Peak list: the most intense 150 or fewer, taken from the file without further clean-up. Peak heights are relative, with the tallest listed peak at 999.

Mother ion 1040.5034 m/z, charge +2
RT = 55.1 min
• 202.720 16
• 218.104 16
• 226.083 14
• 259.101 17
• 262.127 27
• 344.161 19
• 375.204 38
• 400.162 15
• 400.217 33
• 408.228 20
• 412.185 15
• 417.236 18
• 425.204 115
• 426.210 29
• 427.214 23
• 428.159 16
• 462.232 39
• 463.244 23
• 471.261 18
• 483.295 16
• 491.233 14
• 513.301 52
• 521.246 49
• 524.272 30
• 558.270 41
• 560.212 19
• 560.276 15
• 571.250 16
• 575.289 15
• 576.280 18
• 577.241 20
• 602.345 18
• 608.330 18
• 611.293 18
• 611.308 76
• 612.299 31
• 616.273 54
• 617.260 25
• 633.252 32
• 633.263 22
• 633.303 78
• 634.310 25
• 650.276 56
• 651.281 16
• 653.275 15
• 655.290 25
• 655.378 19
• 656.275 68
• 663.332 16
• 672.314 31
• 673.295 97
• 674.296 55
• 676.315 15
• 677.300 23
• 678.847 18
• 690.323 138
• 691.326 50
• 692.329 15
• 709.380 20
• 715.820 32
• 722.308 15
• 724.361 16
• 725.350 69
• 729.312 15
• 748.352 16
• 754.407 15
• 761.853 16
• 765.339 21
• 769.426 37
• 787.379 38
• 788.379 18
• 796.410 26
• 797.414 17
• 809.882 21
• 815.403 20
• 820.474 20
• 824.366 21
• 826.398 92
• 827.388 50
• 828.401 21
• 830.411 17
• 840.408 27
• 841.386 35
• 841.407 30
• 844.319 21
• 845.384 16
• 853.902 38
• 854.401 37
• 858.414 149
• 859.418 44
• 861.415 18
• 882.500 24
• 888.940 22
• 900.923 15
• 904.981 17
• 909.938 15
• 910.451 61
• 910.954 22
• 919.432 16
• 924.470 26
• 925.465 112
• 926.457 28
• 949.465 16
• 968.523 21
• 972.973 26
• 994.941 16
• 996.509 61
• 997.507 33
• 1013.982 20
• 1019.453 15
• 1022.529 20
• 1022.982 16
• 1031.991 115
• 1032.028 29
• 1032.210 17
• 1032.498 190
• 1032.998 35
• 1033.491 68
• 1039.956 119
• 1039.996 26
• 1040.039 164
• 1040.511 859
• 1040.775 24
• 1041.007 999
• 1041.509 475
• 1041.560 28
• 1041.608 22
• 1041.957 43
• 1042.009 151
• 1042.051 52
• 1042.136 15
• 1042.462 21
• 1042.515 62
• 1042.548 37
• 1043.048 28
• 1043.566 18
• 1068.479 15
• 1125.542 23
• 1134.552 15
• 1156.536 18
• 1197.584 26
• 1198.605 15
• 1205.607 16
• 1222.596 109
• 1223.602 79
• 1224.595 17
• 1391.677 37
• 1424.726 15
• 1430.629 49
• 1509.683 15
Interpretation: FNISNGGPAPEAVTNSVYDK
Certainty: 0.99
Molecular formula: C91H138N24O32
Error: +0.6 ppm
Matched intensity: 61%
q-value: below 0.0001
Measured neutral mass: 2078.992 Da
Order taken from the database: F1-I3, Y18-K20
What each peak is:
ion	m/z
y3	425.204
y4	524.272
y5	611.308
y6	725.350
y7	826.398
y8	925.465
y9	996.509
y10	1125.542
y11	1222.596
y14(2+)	724.361
y16(2+)	809.882
b3	375.204
b4	462.232
b5	576.280
b6	633.303
b7	690.323
b8	787.379
b9	858.414
b5-H2O	558.270
b6-NH3	616.273
b7-H2O	672.314
b7-NH3	673.295
b9-H2O	840.408
b9-NH3	841.386
parent-NH3(2+)	1031.991
parent(2+)	1040.511
int. PEAVTN	612.299
y3 M+1	426.210
b6 M+1	634.310
b7-NH3 M+1	674.296
b7 M+1	691.326
b7 M+2	692.329
b8 M+1	788.379
b9 M+1	859.418
y9 M+1	997.507
parent-NH3(2+) M+1	1032.498
parent-NH3(2+) M+2	1032.998
parent-NH3(2+) M+3	1033.491
parent(2+) M+1	1041.007
parent(2+) M+2	1041.509
y11 M+1	1223.602
y11 M+2	1224.595

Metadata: Sampled organism(s): Adineta vaga. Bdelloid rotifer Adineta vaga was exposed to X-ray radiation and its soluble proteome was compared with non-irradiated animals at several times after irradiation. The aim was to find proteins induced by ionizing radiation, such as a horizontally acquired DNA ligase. Proteins were cut into peptides with trypsin. Instrument used: timsTOF Pro.